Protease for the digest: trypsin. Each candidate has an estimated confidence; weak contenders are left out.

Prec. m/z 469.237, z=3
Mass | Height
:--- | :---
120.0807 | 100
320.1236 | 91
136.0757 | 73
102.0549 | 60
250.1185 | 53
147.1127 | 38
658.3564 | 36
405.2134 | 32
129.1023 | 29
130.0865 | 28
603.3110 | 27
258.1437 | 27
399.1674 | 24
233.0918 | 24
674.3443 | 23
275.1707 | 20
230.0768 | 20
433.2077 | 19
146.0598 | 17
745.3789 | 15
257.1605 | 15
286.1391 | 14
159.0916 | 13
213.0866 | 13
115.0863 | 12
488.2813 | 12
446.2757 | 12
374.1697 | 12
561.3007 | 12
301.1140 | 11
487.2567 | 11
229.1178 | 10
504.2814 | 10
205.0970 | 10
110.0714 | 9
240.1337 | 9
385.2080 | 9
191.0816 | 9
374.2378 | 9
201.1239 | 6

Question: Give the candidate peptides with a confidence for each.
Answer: FGDLVEAADNVQK
P(correct): 0.99
Not ruled out: none in contention

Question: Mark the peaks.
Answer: 147.1127 -> y1, 275.1707 -> y2, 374.2378 -> y3, 488.2813 -> y4, 603.3110 -> y5, 674.3443 -> y6, 745.3789 -> y7, 205.0970 -> b2, 320.1236 -> b3, 433.2077 -> b4, 129.1023 -> y1-H2O, 130.0865 -> y1-NH3, 257.1605 -> y2-H2O, 258.1437 -> y2-NH3, 405.2134 -> a4, 201.1239 -> internal-DL-CO, 229.1178 -> internal-DL, 230.0768 -> internal-DN, 286.1391 -> internal-GDL, 301.1140 -> internal-ADN, 385.2080 -> internal-GDLV, 102.0549 -> Imm-E, 120.0807 -> Imm-F

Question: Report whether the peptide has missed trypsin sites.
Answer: None present.